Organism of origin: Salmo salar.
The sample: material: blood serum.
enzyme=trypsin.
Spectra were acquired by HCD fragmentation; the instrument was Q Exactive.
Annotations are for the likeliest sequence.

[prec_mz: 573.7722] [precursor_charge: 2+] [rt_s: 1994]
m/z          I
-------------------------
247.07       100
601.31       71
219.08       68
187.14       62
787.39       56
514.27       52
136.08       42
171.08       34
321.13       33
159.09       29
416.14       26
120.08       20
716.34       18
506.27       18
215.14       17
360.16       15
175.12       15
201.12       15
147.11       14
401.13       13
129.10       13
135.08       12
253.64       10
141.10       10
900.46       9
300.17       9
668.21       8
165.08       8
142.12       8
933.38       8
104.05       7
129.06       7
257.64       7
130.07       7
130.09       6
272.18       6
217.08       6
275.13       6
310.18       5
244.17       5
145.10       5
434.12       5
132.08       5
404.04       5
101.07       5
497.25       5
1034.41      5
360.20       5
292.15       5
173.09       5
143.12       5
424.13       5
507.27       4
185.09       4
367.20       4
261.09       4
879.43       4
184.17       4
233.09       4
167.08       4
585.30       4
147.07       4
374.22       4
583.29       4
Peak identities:
* 175.12 = y1+ +R
* 360.20 = y3+ +NA
* 514.27 = y5+ +PG
* 257.64 = y5++
* 601.31 = y6+ +S
* 787.39 = y7+ +W
* 247.07 = b2+ +DM
* 360.16 = b3+ +L
* 497.25 = y5-NH3+
* 583.29 = y6-H2O+
* 292.15 = y6-H2O++
* 219.08 = a2+
* 167.08 = internal SP-H2O
* 185.09 = internal SP
* 272.18 = internal LW-CO
* 300.17 = internal LW
* 104.05 = imm(M)
* 159.09 = imm(W)
Peptide candidates:
* DMLWSPGNAR (confidence 99%)
Theoretical neutral mass: 1145.5288 Da
Cleavages seen: 6 of 9
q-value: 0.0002
Precursor neutral mass: 1145.530 Da
Residues whose order the peaks leave open: D1-M2, P6-G7, N8-A9